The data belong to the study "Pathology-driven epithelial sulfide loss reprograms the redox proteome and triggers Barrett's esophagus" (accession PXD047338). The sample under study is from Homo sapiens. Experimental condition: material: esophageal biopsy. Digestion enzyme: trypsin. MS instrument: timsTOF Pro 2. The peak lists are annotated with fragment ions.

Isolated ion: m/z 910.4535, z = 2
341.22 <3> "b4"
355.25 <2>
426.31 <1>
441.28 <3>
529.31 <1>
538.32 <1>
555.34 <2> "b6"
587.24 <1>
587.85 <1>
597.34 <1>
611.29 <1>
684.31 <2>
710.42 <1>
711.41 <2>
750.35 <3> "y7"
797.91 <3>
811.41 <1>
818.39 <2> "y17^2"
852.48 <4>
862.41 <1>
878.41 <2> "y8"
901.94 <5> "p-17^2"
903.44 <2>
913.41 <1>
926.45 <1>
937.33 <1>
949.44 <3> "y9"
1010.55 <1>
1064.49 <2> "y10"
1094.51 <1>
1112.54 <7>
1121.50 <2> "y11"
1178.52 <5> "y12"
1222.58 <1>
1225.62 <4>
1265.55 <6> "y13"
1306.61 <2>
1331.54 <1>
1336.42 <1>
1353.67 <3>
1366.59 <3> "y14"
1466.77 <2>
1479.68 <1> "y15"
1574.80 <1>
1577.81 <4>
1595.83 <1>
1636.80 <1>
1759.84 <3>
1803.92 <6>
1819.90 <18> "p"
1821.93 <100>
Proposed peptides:
#1 AIGVLTSGGDAQGM(diox)NAAVR, probability 85%
Formula: C73H126N24O28S | Bond coverage: 10 of 18 | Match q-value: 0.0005 | Stretches of unproven order: A1-I2, G3-V4, G13-R19